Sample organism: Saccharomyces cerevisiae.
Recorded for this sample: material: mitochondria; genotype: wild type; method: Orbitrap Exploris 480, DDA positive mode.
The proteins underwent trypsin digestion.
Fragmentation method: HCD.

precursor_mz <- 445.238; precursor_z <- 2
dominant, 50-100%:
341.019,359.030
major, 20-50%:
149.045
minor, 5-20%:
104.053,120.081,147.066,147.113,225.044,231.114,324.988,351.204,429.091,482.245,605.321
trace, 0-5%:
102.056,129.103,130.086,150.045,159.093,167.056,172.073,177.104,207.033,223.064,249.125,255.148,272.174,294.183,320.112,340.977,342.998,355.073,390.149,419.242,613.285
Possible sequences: {"NGIWFPR": 0.90}
Bonds covered: 4 of 6
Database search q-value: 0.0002
Measured neutral mass: 888.461 Da
Assignments:
120.081	imm. F
605.321	y4
172.073	b2
272.174	y2
255.148	y2-NH3
419.242	y3
159.093	imm. W